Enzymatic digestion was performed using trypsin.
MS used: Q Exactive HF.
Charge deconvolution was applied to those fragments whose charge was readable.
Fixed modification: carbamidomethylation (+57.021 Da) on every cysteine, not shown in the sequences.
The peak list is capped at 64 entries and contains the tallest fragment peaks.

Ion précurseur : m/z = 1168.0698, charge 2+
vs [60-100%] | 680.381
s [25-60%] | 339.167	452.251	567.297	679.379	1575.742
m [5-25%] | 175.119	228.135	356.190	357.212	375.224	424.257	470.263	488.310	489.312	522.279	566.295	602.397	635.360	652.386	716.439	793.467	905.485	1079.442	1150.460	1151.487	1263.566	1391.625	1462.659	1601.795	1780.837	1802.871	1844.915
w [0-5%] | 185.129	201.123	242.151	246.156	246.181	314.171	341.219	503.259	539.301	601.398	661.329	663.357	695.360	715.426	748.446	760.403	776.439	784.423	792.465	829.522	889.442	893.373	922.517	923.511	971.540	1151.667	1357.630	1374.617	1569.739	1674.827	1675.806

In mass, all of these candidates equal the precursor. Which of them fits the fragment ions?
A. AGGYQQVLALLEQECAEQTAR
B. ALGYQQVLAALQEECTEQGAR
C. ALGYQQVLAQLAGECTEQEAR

(C)

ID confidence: firm
What each peak is:
175.119	y1
185.129	b2
242.151	b3
246.156	y2
341.219	int. QVL
356.190	int. QQV
503.259	y4
661.329	b6
760.403	b7
893.373	y7
1079.442	y9
1263.566	y11
1391.625	y12
1462.659	y13
1575.742	y14
1674.827	y15
1802.871	y16